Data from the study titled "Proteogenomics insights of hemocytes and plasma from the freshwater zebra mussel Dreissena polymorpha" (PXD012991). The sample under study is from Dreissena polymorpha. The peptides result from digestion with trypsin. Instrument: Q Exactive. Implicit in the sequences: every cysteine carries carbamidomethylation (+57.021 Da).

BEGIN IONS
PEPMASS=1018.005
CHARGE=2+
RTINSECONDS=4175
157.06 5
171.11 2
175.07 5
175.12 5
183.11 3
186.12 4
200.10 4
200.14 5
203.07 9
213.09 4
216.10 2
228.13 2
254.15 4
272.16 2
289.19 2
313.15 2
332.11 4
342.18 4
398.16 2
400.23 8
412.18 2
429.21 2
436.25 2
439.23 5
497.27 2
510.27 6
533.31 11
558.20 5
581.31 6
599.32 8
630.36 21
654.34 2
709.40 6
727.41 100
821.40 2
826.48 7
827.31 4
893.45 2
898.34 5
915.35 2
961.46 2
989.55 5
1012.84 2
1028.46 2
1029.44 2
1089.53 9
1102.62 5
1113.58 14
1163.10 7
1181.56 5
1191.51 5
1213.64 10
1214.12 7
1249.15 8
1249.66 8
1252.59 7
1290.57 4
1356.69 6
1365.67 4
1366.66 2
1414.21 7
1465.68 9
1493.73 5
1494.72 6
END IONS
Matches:
1) QATNCDATAIYVPPPFAAK, 0.90
Modifications: only the fixed ones
Share of listed intensity explained: 49%
Bonds covered: 8 of 18
From protein: Succinate--CoA ligase [ADP/GDP-forming] subunit alpha, mitochondrial (DPMN_165369, A0A9D4IWB7)
Position in protein: 88-106
Taxon: Dreissena polymorpha
Observed mass: 2033.995 Da
Annotation: 289.19 [y3 +AAK] | 533.31 [y5 +PF] | 630.36 [y6 +P] | 727.41 [y7 +P] | 826.48 [y8 +V] | 989.55 [y9 +Y] | 1102.62 [y10 +I] | 200.10 [b2 +QA] | 200.14 [y2-H2O] | 272.16 [y3-NH3] | 398.16 [b4-NH3] | 558.20 [b5-NH3] | 915.35 [b9-H2O] | 1028.46 [b10-H2O] | 1029.44 [b10-NH3] | 1191.51 [b11-H2O] | 1290.57 [b12-H2O] | 216.10 [internal TN] | 342.18 [internal PPF] | 439.23 [internal PPPF] | 510.27 [internal PPPFA] | 581.31 [internal PPPFAA]